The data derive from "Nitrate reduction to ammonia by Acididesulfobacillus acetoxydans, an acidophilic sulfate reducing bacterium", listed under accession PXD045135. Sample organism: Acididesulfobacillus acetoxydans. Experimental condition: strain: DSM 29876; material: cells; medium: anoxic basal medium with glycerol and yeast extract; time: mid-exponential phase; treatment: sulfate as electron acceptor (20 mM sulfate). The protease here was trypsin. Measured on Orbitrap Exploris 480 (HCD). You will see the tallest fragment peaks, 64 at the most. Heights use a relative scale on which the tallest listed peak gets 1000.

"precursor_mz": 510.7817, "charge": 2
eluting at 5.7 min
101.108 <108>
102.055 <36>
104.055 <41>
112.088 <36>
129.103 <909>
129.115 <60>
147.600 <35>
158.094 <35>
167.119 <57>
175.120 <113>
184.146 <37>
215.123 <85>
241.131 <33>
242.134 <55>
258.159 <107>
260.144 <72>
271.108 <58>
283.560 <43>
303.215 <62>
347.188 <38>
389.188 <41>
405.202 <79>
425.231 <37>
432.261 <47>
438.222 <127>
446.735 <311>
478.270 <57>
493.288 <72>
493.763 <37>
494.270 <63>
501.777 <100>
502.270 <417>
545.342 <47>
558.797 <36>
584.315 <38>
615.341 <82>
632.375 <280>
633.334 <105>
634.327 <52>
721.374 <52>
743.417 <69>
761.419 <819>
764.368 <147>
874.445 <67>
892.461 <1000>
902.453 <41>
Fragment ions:
a1	101.108
immonium E	102.055
immonium M	104.055
immonium R-NH3	112.088
y1-H2O	129.103
immonium R	129.115
b2-H2O	242.134
b2	260.144
y2	303.215
b3	389.188
y3	432.261
y7-NH3^2	438.222
y7^2	446.735
p-H2O^2	501.777
p-NH3^2	502.270
y4	545.342
y5	632.375
y6-H2O	743.417
y6	761.419
b7	874.445
y7	892.461
Putative IDs: {"KMESLERK": "99%"}
Chemical formula: C42H77N13O14S | Monoisotopic mass: 1019.5434 Da | Precursor error: +5.4 ppm | Intensity explained: 75% | Protein: Ribonuclease Y (rny, A0A8S0WH74) | Position in protein: 104-111 | Organism: Acididesulfobacillus acetoxydans | Precursor neutral mass: 1019.549 Da